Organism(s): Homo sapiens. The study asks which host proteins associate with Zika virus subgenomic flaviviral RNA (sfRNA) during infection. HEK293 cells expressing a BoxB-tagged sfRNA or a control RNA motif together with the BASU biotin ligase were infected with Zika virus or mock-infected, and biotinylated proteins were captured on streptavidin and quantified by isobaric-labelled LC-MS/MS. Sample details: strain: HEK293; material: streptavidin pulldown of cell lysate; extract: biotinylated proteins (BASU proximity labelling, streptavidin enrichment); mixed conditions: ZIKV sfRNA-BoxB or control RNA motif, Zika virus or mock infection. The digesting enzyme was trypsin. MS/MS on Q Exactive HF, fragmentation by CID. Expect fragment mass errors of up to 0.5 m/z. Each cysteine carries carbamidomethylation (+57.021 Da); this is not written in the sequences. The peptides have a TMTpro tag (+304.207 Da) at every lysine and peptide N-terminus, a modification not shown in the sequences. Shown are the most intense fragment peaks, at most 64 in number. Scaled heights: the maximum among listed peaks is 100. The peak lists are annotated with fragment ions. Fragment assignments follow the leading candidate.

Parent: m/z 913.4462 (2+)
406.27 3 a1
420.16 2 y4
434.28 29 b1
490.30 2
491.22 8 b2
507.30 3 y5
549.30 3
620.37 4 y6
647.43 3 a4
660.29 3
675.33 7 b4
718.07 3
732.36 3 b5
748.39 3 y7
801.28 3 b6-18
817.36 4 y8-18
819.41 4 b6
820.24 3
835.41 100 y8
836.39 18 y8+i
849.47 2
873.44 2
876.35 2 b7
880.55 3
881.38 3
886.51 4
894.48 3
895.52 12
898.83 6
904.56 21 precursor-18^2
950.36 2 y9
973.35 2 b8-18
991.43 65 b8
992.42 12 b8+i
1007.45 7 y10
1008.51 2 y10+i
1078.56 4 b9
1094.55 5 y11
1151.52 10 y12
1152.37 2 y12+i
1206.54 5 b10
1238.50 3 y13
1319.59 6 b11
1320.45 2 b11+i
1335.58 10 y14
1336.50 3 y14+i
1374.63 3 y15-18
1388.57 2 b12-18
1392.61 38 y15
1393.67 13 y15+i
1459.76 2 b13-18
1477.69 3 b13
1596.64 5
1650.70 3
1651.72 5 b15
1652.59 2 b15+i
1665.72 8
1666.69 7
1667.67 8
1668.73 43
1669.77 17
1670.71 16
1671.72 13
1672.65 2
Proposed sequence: EGPSGSGDSQLSASSR - very high, 99%
Molecular formula: C66[13C]7H121N21[15N]2O31
Calculated mass: 1824.8774 Da
Error: +0.2 ppm
Explained intensity: 71%
Bonds covered: 14 of 15
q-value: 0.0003
Source protein: General transcription factor 3C polypeptide 1 (GTF3C1, Q12789)
Residues: 743-758
Measured neutral mass: 1824.878 Da